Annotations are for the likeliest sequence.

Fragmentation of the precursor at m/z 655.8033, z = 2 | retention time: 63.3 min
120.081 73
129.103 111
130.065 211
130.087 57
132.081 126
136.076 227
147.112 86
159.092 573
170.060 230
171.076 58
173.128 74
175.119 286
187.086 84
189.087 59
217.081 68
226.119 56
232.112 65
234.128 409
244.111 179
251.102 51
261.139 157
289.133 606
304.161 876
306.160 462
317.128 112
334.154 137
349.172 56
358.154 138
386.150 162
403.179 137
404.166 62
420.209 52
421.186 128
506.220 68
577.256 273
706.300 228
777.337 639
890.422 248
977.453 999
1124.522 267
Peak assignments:
y1 +R: 175.119
y2 +E: 304.161
y4 +SD: 506.220
y5 +A: 577.256
y5++: 289.133
y6 +E: 706.300
y7 +A: 777.337
y8 +I: 890.422
y9 +S: 977.453
y10 +F: 1124.522
b2 +WF: 334.154
b3 +S: 421.186
b3-H2O: 403.179
a2: 306.160
imm F: 120.081
imm W: 159.092
ID: WFSIAEASDER
Reliability: almost certain, 99%
Alternative assignments: n/a
Chemical formula: C58H83N15O20
Calculated monoisotopic mass: 1309.5939 Da
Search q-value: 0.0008
Neutral mass: 1309.592 Da
Peptide ends: one end was not made by the enzyme
Residues the ladder does not order: S8-D9

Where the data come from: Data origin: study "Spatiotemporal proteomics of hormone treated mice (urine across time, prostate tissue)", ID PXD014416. Sample organism: Mus musculus. Proteolysis was carried out with trypsin. Spectra were acquired by HCD fragmentation; the instrument was Q Exactive.